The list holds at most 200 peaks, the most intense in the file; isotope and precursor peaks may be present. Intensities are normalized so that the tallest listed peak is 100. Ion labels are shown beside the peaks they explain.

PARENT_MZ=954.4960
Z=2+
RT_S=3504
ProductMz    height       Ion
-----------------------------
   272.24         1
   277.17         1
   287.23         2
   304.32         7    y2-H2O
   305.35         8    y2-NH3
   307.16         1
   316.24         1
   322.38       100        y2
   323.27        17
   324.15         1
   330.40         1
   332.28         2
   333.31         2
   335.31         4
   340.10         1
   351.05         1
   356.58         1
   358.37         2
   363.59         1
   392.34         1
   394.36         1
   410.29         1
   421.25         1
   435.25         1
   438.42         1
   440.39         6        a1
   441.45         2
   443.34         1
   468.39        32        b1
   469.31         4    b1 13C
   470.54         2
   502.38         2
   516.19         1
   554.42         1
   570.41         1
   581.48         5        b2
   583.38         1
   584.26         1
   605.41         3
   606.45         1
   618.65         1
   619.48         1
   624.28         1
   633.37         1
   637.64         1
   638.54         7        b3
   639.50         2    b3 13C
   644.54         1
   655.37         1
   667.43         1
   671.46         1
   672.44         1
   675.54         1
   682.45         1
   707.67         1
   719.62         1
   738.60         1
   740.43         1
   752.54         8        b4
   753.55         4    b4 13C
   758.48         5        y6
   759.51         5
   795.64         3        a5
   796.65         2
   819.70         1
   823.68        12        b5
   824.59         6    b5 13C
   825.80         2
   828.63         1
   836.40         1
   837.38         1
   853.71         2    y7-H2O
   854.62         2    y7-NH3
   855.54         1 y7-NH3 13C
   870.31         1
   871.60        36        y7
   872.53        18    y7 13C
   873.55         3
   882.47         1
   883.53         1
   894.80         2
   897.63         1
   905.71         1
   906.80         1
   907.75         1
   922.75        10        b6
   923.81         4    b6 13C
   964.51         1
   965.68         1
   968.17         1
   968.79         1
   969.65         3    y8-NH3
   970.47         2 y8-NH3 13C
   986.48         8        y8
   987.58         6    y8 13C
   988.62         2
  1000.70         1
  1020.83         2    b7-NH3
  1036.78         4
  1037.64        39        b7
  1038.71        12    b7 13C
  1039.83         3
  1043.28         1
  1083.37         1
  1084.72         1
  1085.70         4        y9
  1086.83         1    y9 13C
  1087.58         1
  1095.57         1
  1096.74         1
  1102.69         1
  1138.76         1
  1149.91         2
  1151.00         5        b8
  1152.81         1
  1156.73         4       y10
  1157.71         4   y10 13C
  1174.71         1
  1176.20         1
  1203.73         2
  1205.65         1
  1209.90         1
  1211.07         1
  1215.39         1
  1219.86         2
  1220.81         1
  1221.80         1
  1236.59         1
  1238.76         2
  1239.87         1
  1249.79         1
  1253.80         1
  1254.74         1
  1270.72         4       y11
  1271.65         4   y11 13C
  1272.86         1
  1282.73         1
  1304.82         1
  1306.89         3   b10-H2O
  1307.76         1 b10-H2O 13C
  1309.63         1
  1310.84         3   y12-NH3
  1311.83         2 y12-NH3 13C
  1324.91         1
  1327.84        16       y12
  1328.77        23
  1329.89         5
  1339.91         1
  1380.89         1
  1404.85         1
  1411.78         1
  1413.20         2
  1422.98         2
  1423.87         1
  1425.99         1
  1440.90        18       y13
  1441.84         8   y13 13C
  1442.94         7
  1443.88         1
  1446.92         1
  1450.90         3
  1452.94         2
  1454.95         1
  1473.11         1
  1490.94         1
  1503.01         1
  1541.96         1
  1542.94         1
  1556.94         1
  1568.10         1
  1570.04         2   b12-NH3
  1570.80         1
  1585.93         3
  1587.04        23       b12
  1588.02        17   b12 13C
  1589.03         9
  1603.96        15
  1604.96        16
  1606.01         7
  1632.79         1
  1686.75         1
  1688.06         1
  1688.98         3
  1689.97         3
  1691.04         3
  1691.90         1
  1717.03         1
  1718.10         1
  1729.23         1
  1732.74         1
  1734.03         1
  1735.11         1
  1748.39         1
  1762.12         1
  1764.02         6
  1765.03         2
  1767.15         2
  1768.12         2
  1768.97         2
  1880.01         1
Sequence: [iTRAQ8plex]-YLGNAVDLSSFDFR 99%
Chemical formula: C80[13C]7H130N21[15N]O26
Precursor mass error: +2.2 ppm
Explained intensity: 62%
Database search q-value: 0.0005
Measured neutral mass: 1906.977 Da
Residues the ladder does not order: S9-D12, F13-R14

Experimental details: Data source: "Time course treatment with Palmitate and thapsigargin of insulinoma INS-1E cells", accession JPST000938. The sample material stems from Rattus rattus. The sample was digested using trypsin. Mass spectrometer LTQ Orbitrap Velos, fragmentation CID. Fragments were measured at unit resolution, so match them within 0.5 m/z.